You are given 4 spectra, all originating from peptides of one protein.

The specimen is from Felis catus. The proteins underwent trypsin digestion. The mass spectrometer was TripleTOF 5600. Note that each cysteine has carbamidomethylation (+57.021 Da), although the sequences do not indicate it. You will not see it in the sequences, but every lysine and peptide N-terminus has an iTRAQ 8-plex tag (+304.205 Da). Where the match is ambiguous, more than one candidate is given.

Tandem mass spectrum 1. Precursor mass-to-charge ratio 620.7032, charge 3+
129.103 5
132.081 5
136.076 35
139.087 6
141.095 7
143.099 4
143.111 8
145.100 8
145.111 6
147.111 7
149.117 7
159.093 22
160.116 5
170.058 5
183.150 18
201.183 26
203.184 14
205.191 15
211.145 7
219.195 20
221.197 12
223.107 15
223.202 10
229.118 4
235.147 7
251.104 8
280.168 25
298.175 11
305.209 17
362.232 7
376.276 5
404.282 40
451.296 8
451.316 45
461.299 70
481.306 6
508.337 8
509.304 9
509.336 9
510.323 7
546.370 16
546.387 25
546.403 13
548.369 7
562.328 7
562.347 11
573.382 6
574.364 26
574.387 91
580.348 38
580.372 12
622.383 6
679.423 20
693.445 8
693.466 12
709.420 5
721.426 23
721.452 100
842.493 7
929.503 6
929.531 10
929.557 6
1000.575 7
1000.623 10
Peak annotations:
y1 +K: 451.32
y2 +E: 580.37
y3 +V: 679.42
y4 +Y: 842.49
y5 +S: 929.53
b1 +V: 404.28
b2 +G: 461.30
b3 +I: 574.39
b4 +F: 721.45
y2-H2O: 562.35
b7-H2O: 1000.62
a3: 546.39
internal PI-CO: 183.15
internal PI: 211.15
internal SY-CO: 223.11
internal VE: 229.12
internal SY: 251.10
internal PIS-H2O: 280.17
internal PIS: 298.18
immonium Y: 136.08
Peptide: VGIFPISYVEK - firm

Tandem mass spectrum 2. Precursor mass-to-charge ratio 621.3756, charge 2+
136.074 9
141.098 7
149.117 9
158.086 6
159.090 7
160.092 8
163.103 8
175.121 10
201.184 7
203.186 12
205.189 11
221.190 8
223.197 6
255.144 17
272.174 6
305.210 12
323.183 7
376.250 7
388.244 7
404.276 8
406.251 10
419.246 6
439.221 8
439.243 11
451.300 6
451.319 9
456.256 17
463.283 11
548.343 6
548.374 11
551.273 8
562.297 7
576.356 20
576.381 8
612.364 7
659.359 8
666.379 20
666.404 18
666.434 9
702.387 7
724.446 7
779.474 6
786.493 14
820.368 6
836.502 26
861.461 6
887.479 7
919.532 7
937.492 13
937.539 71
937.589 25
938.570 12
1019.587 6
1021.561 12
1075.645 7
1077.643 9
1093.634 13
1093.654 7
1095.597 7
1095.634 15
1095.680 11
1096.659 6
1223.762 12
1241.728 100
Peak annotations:
y1 +R: 175.12
y2 +P: 272.17
y4 +PS: 456.26
y6 +PI: 666.40
y7 +L: 779.47
y8 +G: 836.50
b2 +TG: 463.28
b3 +L: 576.36
b5 +PI: 786.49
y2-NH3: 255.14
a3: 548.37
prec-H2O++: 612.36
Peptide: TGLPIPSPR - firm

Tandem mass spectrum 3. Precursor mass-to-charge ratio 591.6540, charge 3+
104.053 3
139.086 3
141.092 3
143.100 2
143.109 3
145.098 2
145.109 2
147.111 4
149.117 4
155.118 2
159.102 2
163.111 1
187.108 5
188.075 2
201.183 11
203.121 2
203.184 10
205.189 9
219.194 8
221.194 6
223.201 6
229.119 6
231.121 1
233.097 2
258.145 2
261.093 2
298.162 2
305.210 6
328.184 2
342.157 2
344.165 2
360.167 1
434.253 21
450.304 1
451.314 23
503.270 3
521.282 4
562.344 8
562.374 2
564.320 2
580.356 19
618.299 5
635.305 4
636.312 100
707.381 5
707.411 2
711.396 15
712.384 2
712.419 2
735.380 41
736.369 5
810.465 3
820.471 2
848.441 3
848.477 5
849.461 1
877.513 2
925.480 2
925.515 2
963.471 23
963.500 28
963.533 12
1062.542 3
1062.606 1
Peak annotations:
y1 +K: 451.31
y2 +E: 580.36
y3 +M: 711.40
y4 +V: 810.47
y5 +D: 925.48
b1 +E: 434.25
b2 +S: 521.28
b3 +D: 636.31
b4 +V: 735.38
b5 +I: 848.48
b6 +D: 963.50
b7 +V: 1062.54
y2-H2O: 562.34
b2-H2O: 503.27
b3-H2O: 618.30
a4: 707.38
a5: 820.47
internal DVI: 328.18
immonium M: 104.05
intact tag: 305.21
Peptide: ESDVIDVMEK - firm

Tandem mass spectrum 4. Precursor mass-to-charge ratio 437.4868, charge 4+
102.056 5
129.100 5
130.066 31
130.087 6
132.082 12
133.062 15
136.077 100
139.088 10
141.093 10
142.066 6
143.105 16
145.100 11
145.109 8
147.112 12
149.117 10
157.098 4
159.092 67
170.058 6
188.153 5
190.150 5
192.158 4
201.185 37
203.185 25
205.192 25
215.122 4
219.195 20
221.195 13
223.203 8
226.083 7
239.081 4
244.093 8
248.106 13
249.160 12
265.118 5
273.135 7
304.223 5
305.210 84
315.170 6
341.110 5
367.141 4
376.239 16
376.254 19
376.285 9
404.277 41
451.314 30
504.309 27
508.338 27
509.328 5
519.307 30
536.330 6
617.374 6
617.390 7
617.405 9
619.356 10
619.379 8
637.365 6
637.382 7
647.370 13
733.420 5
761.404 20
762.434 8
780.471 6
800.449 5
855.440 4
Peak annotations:
y1 +K: 451.31
y2 +G: 508.34
y3 +E: 637.38
y4 +Y: 800.45
b1 +V: 404.28
b2 +D: 519.31
b3 +Q: 647.37
b4 +N: 761.40
a1: 376.29
a3: 619.38
immonium E: 102.06
immonium Y: 136.08
immonium W: 159.09
intact tag: 305.21
Peptide: VDQNWYEGK - firm

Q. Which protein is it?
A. Sorbin and SH3 domain containing 2 (SORBS2, A0ABI7X4B2).